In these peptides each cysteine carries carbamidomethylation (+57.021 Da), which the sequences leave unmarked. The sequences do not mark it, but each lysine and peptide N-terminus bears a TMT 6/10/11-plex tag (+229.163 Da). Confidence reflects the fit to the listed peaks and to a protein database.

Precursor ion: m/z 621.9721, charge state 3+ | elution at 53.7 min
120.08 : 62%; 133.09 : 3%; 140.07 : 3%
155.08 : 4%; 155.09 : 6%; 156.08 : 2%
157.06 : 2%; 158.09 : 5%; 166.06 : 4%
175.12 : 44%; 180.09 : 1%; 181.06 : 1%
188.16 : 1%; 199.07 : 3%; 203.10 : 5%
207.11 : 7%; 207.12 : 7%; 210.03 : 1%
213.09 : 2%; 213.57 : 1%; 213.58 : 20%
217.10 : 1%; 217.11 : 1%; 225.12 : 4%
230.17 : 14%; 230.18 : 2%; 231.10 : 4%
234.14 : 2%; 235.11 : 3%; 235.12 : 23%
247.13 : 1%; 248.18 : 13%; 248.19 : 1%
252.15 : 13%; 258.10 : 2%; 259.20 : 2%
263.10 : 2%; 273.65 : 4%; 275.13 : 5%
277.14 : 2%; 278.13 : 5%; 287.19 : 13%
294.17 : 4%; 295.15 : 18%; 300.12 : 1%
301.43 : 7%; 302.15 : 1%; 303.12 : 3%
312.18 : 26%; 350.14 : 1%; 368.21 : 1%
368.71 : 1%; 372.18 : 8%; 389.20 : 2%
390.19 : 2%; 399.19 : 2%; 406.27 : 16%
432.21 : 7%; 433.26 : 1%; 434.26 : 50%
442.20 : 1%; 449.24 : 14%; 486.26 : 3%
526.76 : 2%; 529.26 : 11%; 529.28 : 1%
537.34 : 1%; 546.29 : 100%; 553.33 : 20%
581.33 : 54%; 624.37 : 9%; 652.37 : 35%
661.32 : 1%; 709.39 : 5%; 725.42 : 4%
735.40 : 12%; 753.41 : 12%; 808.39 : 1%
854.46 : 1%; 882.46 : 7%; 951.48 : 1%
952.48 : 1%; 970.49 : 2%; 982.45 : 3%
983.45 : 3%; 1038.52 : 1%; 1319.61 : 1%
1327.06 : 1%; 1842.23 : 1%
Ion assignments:
m/z 120.08: Imm-F
m/z 158.09: y1-NH3
m/z 175.12: y1
m/z 203.10: TE-CO internal
m/z 207.11: SF-CO internal
m/z 207.12: PH-CO internal
m/z 213.09: DP internal
m/z 217.10: SF-H2O internal
m/z 225.12: y3 2+
m/z 230.17: whole tag
m/z 231.10: TE internal
m/z 235.11: SF internal
m/z 235.12: PH internal
m/z 247.13: HH-CO internal
m/z 259.20: a1
m/z 263.10: FD internal
m/z 273.65: y4 2+
m/z 275.13: HH internal
m/z 287.19: b1
m/z 294.17: y2-H2O
m/z 295.15: y2-NH3
m/z 312.18: y2
m/z 350.14: SFD internal
m/z 372.18: PHH internal
m/z 406.27: a2
m/z 432.21: y3-NH3
m/z 434.26: b2
m/z 449.24: y3
m/z 529.26: y4-NH3
m/z 546.29: y4
m/z 553.33: a3
m/z 581.33: b3
m/z 624.37: a4
m/z 652.37: b4
m/z 661.32: y5
m/z 725.42: a5
m/z 735.40: b5-H2O
m/z 753.41: b5
m/z 808.39: y6
m/z 854.46: a6
m/z 882.46: b6
m/z 951.48: b7-H2O
m/z 952.48: b7-H2O M+1
m/z 982.45: y8
m/z 983.45: y8 M+1
m/z 1038.52: b8-H2O
Top candidate: GFFATESSFDPHHR [99%]
Calculated monoisotopic mass: 1862.8903 Da; Matched intensity: 82%; Protein: SH3 and multiple ankyrin repeat domains protein 1 (Shank1, D3YZU1); Residues: 862-875; Protein's organism: Mus musculus; Observed mass: 1862.894 Da

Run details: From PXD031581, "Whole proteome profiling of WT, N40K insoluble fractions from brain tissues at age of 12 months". Species: Mus musculus. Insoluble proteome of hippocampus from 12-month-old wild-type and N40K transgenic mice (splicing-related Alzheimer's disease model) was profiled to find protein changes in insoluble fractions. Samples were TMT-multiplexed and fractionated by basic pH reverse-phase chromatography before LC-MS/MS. Sample details: run type: fraction series; material: hippocampus; time: 12 months of age; extract: RIPA-insoluble fraction (8 M urea, 2% SDS); tmt mix: wild type and N40K transgenic; fraction: 15. Cleavage enzyme: trypsin. The instrument in this experiment was Q Exactive HF; ions were fragmented by HCD.